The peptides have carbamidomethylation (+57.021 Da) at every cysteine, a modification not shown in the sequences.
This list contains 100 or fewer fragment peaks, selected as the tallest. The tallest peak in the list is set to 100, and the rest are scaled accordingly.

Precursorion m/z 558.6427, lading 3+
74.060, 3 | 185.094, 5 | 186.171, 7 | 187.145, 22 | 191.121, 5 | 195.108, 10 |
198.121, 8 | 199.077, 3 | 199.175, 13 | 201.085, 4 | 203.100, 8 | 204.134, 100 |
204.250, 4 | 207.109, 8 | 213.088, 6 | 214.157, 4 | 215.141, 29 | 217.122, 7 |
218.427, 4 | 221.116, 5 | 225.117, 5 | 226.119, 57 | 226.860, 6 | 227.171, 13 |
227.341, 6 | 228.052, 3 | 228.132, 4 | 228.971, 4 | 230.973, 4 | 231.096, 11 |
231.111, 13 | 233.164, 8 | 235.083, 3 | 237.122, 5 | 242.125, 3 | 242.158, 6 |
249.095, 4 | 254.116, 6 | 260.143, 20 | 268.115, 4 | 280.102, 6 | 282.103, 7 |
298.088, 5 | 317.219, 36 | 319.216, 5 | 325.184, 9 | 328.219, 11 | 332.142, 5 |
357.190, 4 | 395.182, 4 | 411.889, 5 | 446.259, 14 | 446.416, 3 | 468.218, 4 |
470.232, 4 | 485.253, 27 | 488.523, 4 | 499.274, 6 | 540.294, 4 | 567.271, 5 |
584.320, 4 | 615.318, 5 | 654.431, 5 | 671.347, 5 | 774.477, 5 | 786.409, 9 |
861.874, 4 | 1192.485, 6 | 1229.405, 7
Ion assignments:
74.06	y1^2 +K
204.13	y2 +G
317.22	y3 +I
446.26	y4 +E
260.14	b2 +KM
357.19	b3 +P
485.25	b4 +Q
584.32	b5 +V
671.35	b6 +S
468.22	b4-17
325.18	int PQV
332.14	int TET
Interpretation: KMPQVSTETLLEIGK
Confidence: 99%
PTMs: none
Molecular formula: C73H128N18O24S
Calculated monoisotopic mass: 1672.9070 Da
Mass error: -0.4 ppm
Intensity explained: 35%
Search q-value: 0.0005
From protein: Albumin (LOC106041911, A0A8B9EC57)
Protein's organism: Anser cygnoides
Measured neutral mass: 1672.906 Da
Residues the ladder does not order: K1-M2, T7-L11

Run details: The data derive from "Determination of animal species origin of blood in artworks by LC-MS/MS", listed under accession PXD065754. The study identifies species-specific tryptic peptides of blood proteins from seven animal species (cat, cow, dog, goose, hen, human, pig) to determine the animal origin of blood used in artworks. Reference blood samples, model blood coatings and samples from lacquer artworks were digested and analysed by LC-MS/MS. Reference samples were each measured three times. Conditions of this sample: extract: tryptic peptide digest. Protease for the digest: trypsin. Mass spectrometer: timsTOF HT.